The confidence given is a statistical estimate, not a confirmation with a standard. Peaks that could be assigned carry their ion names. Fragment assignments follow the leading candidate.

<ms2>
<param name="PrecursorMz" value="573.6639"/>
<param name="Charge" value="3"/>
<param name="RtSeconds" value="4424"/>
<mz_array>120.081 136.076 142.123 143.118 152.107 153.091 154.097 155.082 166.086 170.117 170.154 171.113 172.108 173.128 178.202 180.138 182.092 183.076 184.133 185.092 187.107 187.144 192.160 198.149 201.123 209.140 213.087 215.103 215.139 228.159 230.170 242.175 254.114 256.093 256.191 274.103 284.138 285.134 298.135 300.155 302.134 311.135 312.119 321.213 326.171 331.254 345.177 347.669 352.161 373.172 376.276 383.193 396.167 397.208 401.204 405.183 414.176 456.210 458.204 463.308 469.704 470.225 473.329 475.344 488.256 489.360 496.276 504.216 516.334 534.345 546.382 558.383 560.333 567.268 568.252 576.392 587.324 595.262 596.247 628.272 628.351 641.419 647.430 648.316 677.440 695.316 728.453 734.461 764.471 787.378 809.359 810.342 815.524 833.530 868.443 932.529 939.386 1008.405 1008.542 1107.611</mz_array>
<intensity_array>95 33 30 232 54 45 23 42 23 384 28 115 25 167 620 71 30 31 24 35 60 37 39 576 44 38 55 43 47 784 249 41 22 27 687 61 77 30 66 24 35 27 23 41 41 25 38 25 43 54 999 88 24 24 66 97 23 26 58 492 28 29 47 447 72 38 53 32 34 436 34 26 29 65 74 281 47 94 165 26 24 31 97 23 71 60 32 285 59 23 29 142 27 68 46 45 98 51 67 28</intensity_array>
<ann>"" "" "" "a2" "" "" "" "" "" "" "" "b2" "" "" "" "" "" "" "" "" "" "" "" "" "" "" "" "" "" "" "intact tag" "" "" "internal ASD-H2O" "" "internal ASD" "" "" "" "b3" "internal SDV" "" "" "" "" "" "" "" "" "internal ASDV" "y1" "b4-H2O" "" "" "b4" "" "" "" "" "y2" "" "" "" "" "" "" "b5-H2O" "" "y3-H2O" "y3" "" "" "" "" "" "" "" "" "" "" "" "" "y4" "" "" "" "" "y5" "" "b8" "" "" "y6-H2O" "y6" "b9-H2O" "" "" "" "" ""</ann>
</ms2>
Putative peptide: GLETIASDVVSLASK[+229.1629]
Conf.: 99%
Could also be: none
Mods: a TMT 6/10/11-plex tag on K15
Chemical formula: C72[13C]4H132N17[15N]O26
Calculated monoisotopic mass: 1717.9665 Da
Matched intensity: 33%
Backbone bonds with an ion: 10 of 14
Species: Mus musculus
Measured neutral mass: 1717.970 Da

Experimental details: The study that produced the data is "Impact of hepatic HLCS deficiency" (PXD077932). Species of origin: Mus musculus. Sample details: run type: fraction series; material: liver; genotype: Hlcs floxed; time: 24 h fasted; tmt mix: eGFP-injected control and iCre-injected Hlcs liver knockout; fraction: 5. Protease used: trypsin. Mass spectrometer Orbitrap Fusion Lumos, fragmentation HCD.